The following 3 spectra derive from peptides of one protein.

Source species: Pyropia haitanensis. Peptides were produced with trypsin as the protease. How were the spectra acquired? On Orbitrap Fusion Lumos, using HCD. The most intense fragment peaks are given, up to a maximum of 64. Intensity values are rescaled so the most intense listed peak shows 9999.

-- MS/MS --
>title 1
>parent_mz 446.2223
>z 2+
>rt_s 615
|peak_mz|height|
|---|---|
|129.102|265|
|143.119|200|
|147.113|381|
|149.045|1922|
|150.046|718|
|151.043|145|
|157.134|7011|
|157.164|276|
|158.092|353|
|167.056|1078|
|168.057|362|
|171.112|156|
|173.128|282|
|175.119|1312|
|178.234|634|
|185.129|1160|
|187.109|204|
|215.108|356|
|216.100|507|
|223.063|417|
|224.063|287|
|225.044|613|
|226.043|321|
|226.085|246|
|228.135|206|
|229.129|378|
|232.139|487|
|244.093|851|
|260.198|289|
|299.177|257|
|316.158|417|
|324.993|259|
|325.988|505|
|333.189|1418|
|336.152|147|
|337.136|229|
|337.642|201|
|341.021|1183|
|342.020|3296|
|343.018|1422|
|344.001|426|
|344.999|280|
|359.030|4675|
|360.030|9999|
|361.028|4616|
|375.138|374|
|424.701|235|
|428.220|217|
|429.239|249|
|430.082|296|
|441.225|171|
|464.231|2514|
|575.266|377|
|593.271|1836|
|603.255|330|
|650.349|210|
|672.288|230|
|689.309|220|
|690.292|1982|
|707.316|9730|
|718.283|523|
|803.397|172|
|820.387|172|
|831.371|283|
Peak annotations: {"y1": 175.119, "y2": 232.139, "y3": 333.189, "y4": 464.231, "y5": 593.271, "y6": 707.316, "y7": 820.387, "b2": 185.129, "b3": 299.177, "b4": 428.220, "y1-NH3": 158.092, "y3-NH3": 316.158, "y5-H2O": 575.266, "y6-H2O": 689.309, "y6-NH3": 690.292, "a2": 157.134, "internal NE-CO": 216.100, "internal IN": 228.135, "internal NE": 244.093}
Top hit: AINEMTGR
Conf.: secure, 99%
Competing matches: none found

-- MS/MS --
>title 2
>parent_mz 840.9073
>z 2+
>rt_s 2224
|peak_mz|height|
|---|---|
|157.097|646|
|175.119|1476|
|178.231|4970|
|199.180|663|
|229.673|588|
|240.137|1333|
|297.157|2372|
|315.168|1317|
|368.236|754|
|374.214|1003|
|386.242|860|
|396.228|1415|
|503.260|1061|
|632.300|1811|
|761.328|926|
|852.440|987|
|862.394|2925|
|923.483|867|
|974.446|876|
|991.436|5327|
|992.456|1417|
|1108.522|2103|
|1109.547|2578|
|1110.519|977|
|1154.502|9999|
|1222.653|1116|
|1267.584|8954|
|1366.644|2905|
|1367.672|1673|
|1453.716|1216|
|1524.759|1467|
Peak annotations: {"y1": 175.119, "y3": 374.214, "y4": 503.260, "y5": 632.300, "y7": 862.394, "y8": 991.436, "y9": 1154.502, "y10": 1267.584, "y11": 1366.644, "b2": 157.097, "b4": 315.168, "b4-H2O": 297.157, "b5-H2O": 396.228}
Top hit: GVGTVLYETEEEAQR
Conf.: secure, 99%
Competing matches: none found

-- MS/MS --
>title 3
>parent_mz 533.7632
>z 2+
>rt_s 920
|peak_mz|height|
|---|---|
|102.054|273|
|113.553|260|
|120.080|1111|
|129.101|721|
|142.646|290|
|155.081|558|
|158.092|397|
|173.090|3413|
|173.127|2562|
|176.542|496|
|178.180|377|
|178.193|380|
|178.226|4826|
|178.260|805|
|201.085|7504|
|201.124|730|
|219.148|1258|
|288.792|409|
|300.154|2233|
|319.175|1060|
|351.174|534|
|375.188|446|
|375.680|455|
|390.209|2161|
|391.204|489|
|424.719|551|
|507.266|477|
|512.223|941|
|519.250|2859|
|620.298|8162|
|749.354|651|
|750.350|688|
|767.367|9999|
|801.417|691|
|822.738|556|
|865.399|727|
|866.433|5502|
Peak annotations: {"y3": 319.175, "y4": 390.209, "y5": 519.250, "y6": 620.298, "y7": 767.367, "y8": 866.433, "b2": 201.085, "b3": 300.154, "y1-NH3": 158.092, "y7-H2O": 749.354, "y8-H2O 2+": 424.719, "a2": 173.090, "imm. E": 102.054, "imm. F": 120.080}
Top hit: AEVFTEASGR
Conf.: secure, 99%
Competing matches: none found

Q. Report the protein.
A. Uncharacterized protein (I4F81_004293, A0ACC3BUY1, Pyropia yezoensis).

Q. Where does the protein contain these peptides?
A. AEVFTEASGR (93-102), GVGTVLYETEEEAQR (234-248), AINEMTGR (249-256).

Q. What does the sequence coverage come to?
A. 12%, that is 33 of 272 residues.